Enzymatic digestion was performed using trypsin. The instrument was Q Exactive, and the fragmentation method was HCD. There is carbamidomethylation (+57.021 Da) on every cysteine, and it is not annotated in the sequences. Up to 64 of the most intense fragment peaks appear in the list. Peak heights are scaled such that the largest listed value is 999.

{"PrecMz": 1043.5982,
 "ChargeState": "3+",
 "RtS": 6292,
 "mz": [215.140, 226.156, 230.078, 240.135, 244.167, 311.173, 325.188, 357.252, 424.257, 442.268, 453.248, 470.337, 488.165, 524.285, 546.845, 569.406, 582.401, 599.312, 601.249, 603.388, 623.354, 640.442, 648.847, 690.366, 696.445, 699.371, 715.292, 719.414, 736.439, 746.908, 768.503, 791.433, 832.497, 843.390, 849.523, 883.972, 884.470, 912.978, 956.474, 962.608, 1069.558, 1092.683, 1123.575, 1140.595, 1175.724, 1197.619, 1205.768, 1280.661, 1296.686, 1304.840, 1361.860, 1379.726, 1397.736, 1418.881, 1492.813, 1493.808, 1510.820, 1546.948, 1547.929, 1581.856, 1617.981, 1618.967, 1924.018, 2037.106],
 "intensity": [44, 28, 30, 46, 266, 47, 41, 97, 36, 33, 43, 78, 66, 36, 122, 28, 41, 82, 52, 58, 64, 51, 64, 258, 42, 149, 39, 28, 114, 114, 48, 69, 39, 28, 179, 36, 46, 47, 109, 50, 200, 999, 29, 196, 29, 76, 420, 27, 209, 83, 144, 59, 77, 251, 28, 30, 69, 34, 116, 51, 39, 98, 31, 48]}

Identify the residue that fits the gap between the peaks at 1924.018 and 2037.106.
Peak-to-peak difference 113.088; matches leucine or isoleucine (L/I), residue mass 113.084.

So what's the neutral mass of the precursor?
With 1.00728 as the proton mass, (m/z − 1.00728) × 3 = 3127.773 Da.

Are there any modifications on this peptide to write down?
Yes. To be listed: deamidation on Q16.

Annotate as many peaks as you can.
244.167 -> y2 +PK, 357.252 -> y3 +L, 470.337 -> y4 +L, 569.406 -> y5 +V, 640.442 -> y6 +A, 768.503 -> y7 +Q, 1092.683 -> y10 +PNI, 546.845 -> y10^2+, 1205.768 -> y11 +L, 603.388 -> y11^2+, 1304.840 -> y12 +V, 1361.860 -> y13 +G, 1418.881 -> y14 +G, 1547.929 -> y15 +Q[Deamidated], 1618.967 -> y16 +A, 230.078 -> b2 +ND, 488.165 -> b4 +EE, 601.249 -> b5 +L, 715.292 -> b6 +N, 843.390 -> b7 +K, 956.474 -> b8 +L, 1069.558 -> b9 +L, 1296.686 -> b12 +GGI, 648.847 -> b12^2+, 1397.736 -> b13 +T, 699.371 -> b13^2+, 1510.820 -> b14 +I, 1581.856 -> b15 +A, 791.433 -> b15^2+, 884.470 -> b17^2+ +Q[Deamidated]G, 912.978 -> b18^2+ +G, 1924.018 -> b19 +V, 2037.106 -> b20 +L, 226.156 -> y2-H2O, 1379.726 -> b13-H2O, 690.366 -> b13-H2O^2+, 1492.813 -> b14-H2O, 746.908 -> b14-H2O^2+, 215.140 -> int(IT), 325.188 -> int(LPN), 424.257 -> int(VLPN), 453.248 -> int(PNIQ), 524.285 -> int(PNIQA), 623.354 -> int(PNIQAV), 1493.808 -> b14-H2O 13C

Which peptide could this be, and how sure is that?
#1 NDEELNKLLGGITIAQ[Deamidated]GGVLPNIQAVLLPK	98%

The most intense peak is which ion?
The ion y10 gives the peak at m/z 1092.683; it corresponds to the last 10 residues (PNIQAVLLPK), charge 1+.

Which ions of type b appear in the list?
b2, b4, b5, b6, b7, b8, b9, b12, b13, b14, b15, b17, b18, b19 and b20.

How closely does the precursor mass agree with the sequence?
Calculated m/z: 1043.5904; error: +7.5 ppm.